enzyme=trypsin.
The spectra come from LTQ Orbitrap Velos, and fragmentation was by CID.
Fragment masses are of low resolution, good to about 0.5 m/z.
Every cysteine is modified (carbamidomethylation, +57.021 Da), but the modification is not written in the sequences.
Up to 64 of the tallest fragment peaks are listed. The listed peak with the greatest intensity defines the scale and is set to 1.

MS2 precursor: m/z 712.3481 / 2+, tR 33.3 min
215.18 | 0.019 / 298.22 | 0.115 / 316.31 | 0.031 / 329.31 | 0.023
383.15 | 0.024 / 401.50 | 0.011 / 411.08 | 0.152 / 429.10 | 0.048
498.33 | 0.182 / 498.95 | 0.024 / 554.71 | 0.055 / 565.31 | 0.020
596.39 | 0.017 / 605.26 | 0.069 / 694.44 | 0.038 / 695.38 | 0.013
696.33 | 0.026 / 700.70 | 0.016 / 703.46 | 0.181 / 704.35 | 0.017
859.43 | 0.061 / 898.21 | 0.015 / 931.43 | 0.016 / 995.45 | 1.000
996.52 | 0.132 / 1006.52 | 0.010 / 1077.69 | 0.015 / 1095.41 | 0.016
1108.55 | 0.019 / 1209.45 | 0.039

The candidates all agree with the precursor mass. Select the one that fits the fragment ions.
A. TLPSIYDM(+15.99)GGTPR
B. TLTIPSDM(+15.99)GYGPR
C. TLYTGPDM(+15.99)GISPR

Choice B (TLTIPSDM(+15.99)GYGPR).

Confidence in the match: 99%
Assigned peaks: 329.31: y3, 696.33: y6, 995.45: y9, 554.71: y10++, 1209.45: y11, 605.26: y11++, 215.18: b2, 316.31: b3, 429.10: b4, 298.22: b3-H2O, 411.08: b4-H2O, 498.33: a5 or y9++, 703.46: parent-H2O++, 996.52: y9 isotope